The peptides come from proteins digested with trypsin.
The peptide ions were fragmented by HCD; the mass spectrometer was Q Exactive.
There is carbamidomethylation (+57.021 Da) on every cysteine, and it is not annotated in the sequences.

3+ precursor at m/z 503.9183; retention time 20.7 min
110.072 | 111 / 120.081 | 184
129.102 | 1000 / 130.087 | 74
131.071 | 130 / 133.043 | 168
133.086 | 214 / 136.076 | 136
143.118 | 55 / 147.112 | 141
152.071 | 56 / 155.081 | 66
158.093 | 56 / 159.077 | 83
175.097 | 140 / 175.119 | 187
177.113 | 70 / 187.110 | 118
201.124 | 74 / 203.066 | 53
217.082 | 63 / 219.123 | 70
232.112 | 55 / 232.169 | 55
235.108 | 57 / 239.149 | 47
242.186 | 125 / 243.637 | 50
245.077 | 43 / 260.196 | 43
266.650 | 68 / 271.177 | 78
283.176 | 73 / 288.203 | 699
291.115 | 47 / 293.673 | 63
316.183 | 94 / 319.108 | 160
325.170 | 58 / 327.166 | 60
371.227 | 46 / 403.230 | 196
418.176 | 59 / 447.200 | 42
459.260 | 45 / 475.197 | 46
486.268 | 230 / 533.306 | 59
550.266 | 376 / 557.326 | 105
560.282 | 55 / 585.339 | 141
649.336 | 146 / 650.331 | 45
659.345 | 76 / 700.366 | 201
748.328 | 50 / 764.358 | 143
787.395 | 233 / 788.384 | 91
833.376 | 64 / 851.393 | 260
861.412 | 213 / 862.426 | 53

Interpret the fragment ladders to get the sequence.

Precursor neutral mass is 1508.733 Da (m/z 503.9183, charge state 3+).

We read the y series from the C-terminus, starting from water plus a proton (19.018):
y1 175.119: +156.101 = R
y2 288.203: +113.084 = L/I
y3 403.230: +115.027 = D
y4 550.266: +147.036 = M(+15.99)
y5 649.336: +99.070 = V
y6 764.358: +115.022 = D
y7 851.393: +87.035 = S
Beyond the last y ion, up to the whole peptide (MH+): 658.35 = a gap, not read here

Starting from a proton (1.007), the b series reads from the N-terminus:
b2 242.186: +241.179 = perhaps K + L/I (order unknown)
b ion 560.282: +318.096 = a gap, not read here
b ion 861.412: +301.130 = a gap, not read here

Between the cleavages of b 560.282 and y 851.393, by the precursor mass: 99.07 = V

Together the steps give <gap 241.179><gap 318.096>VSDVM(ox)DLR, with each open stretch written as its mass. Leu and Ile weigh the same, so both are written L.

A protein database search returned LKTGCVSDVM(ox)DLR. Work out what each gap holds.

Gap 241.179 -> LK (241.179)
Gap 318.096 -> TGC(cam) (318.100)
The whole peptide comes to 1508.733 Da, against 1508.733 measured.

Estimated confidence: 98%
Identified fragments: 133.043 (C(cam) immonium), 158.093 (y1-NH3), 175.119 (y1), 242.186 (b2), 271.177 (y2-NH3), 288.203 (y2), 319.108 (int TGC), 325.170 (y5++), 403.230 (y3), 418.176 (int TGCV), 447.200 (int KTGC), 486.268 (y4-CH4SO), 550.266 (y4), 560.282 (b5), 585.339 (y5-CH4SO), 649.336 (y5), 700.366 (y6-CH4SO), 764.358 (y6), 787.395 (y7-CH4SO), 833.376 (y7-H2O), 851.393 (y7), 861.412 (b8)